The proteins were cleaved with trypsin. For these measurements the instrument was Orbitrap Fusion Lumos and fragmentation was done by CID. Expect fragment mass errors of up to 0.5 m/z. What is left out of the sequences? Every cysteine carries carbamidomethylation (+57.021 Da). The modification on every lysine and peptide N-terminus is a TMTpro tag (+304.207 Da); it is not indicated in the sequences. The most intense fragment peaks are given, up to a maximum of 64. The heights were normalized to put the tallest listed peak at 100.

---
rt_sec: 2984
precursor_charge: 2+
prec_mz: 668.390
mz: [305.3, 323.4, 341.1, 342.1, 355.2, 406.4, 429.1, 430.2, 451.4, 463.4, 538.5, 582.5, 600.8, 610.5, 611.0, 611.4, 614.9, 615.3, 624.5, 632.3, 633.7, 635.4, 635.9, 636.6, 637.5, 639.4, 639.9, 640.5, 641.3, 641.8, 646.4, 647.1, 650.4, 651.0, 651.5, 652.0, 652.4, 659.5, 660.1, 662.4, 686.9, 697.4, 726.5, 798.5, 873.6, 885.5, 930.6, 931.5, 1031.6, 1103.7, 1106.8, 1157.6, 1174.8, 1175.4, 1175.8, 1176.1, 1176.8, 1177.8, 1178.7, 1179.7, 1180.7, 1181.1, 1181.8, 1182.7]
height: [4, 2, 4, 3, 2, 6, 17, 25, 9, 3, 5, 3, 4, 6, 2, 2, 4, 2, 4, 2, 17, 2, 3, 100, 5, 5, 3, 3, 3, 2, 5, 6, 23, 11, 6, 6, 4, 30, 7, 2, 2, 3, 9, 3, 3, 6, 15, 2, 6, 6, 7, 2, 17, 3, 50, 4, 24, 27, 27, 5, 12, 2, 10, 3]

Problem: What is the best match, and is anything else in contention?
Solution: {"TGFSTSK": "very strong"}

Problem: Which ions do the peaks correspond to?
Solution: parent-H2O^2+ (659.5), y(6) (930.6), y(4) (726.5), y(1) (451.4), b(3) (610.5), b(1) (406.4), b(6) (885.5), y(3) (639.4), y(2) (538.5), b(4) (697.4), a(3) (582.5), y(5) (873.6), b(2) (463.4), b(5) (798.5), y(6) isotope (931.5)